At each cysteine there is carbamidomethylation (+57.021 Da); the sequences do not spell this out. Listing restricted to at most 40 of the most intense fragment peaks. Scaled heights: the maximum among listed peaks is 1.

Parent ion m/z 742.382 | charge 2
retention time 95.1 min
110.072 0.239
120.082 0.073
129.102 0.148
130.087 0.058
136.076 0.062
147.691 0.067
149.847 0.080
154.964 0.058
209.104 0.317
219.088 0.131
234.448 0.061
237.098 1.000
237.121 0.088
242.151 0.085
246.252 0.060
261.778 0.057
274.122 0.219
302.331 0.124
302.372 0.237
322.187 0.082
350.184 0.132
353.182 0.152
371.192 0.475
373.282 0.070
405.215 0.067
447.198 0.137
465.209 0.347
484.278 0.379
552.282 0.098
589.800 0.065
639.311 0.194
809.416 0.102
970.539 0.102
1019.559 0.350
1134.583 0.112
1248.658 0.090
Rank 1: (fo)-AHIDPLGISFGSNK
Confidence in the match: likely
Neutral mass: 1482.749 Da
Matched peaks:
y4 405.215
y5 552.282
y6 639.311
y8 809.416
y10 1019.559
y11 1134.583
b2 237.098
b3 350.184
b4 465.209
y1-H2O 129.102
y1-NH3 130.087
b2-H2O 219.088
b4-H2O 447.198
a2 209.104
a3 322.187
imm. H 110.072
imm. F 120.082

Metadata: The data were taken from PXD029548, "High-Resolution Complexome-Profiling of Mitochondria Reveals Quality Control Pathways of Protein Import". Sampled organism(s): Saccharomyces cerevisiae. Sample conditions: material: isolated mitochondria; extract: digitonin-solubilised protein complexes, blue native gel slice; fraction: gel slice 113. enzyme=trypsin. Instrument for these spectra: Orbitrap Exploris 480.